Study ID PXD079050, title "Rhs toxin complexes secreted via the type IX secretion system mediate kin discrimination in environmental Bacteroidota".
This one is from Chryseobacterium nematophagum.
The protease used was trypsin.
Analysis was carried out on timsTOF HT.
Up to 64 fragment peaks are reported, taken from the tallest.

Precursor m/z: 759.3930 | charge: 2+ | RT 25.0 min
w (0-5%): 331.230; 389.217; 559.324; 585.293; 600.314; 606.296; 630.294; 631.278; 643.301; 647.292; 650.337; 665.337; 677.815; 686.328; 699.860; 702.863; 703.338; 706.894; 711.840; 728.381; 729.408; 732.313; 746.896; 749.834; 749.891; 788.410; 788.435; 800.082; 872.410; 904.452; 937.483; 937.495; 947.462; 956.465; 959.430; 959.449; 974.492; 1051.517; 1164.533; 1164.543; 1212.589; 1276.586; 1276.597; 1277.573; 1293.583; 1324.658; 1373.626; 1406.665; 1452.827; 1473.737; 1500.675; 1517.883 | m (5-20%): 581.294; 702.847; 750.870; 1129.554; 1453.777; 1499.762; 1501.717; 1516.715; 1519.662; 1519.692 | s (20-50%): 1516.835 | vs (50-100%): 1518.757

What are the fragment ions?
581.294 is y5+ | 872.410 is y7+ +YQ | 959.449 is y8+ +S | 1129.554 is y10+ +GL | 1276.586 is y11+ +M[Oxidation] | 702.847 is y12++ +K | 389.217 is b3+ +IKM[Oxidation] | 559.324 is b5+ +GL | 937.483 is b8+ +SYQ | 686.328 is b12++ | 1212.589 is y11-CH4SO+ | 630.294 is y11-NH3++ | 677.815 is b12-NH3++ | 750.870 is prec-NH3++

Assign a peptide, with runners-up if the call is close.
IKM[Oxidation]GLSYQPYSSK (near certain, 99%)

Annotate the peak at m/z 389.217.
The peak at m/z 389.217 comes from b3+, that is, the first 3 residues (IKM), charge 1+.

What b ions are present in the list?
b3, b5, b8 and b12.

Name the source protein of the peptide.
Aromatic hydrocarbon degradation protein (D1632_07930, A0A3M7LC37), residues 116 to 128.